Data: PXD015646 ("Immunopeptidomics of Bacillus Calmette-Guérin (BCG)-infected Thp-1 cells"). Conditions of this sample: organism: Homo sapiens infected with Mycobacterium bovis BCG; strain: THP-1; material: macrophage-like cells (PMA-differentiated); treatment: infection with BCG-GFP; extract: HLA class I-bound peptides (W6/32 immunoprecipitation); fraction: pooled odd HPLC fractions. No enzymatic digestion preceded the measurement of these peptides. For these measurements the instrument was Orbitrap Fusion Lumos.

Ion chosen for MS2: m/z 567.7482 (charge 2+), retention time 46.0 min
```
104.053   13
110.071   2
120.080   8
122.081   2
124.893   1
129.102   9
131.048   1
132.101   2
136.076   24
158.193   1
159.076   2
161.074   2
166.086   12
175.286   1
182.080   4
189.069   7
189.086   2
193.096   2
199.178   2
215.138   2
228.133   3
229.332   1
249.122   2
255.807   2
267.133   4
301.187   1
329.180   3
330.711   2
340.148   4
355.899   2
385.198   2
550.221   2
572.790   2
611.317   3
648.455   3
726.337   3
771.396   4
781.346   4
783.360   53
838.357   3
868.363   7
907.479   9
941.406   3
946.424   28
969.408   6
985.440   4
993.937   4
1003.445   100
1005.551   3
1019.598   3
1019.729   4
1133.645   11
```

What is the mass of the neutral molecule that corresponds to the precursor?
1133.482 Da, found by subtracting 1.00728 from the m/z and multiplying the difference by 2.

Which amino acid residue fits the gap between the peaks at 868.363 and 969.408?
Delta = 101.045; match: threonine (T) (residue mass 101.048).

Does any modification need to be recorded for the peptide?
Negative.

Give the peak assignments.
y1 (166.086) | y2 (267.133) | y5 (611.317) | y6 (726.337) | y7 (783.360) | y8 (946.424) | y9 (1003.445) | b2 (189.069) | b8 (868.363) | b9 (969.408) | y2-H2O (249.122) | y9-H2O (985.440) | a2 (161.074) | a9 (941.406) | internal-TS (189.086) | immonium M (104.053) | immonium F (120.080) | immonium Y (136.076)

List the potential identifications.
MGYGDRTSTF
Confidence: 0.99
Runners-up: none close